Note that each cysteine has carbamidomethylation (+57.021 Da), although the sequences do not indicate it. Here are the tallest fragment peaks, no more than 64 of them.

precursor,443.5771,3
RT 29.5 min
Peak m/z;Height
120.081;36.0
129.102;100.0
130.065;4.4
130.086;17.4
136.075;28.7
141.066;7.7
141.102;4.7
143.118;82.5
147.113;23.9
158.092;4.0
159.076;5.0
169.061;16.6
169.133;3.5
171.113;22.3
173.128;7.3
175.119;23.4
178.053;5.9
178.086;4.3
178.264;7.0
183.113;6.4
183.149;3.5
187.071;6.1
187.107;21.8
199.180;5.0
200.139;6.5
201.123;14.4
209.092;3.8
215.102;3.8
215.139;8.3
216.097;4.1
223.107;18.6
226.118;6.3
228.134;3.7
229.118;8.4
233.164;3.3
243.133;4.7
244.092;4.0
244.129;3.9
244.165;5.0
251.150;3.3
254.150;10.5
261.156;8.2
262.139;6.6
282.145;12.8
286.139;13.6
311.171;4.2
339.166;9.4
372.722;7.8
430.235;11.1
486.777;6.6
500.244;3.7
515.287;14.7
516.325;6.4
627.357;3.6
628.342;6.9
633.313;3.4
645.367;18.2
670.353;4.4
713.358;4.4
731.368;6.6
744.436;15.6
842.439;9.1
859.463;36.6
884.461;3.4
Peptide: EGLGLDVERVNK (99%)
Calculated monoisotopic mass: 1327.7096 Da | Intensity explained: 46% | Organism: Homo sapiens | Order not shown by the fragments: E1-G2, R9-V10
Annotation:
| m/z | ion |
|---|---|
| 129.102 | y1-H2O |
| 130.086 | y1-NH3 |
| 147.113 | y1 |
| 159.076 | a2 |
| 169.061 | b2-H2O |
| 187.071 | b2 |
| 228.134 | int. GLG |
| 244.129 | y2-NH3 |
| 261.156 | y2 |
| 282.145 | b3-H2O |
| 286.139 | int. GLD |
| 339.166 | b4-H2O |
| 372.722 | y6^2+ |
| 430.235 | y7^2+ |
| 486.777 | y8^2+ |
| 500.244 | int. DVER |
| 515.287 | y9^2+ |
| 516.325 | y4 |
| 627.357 | y5-H2O |
| 628.342 | y5-NH3 |
| 645.367 | y5 |
| 744.436 | y6 |
| 842.439 | y7-NH3 |
| 859.463 | y7 |

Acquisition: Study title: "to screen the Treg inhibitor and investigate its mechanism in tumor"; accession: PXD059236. Origin (species): Homo sapiens. Conditions of this sample: strain: HEK293T expressing RUNX1-Clu-Myc; genotype: overexpression of RUNX1-Clu-Myc; treatment: MG132 then Lanatoside C; dose: MG132 5 µM; time: MG132 1 h, then Lanatoside C 6 h. Proteins were cut into peptides with trypsin. Run on Orbitrap Fusion Lumos, fragmented with HCD.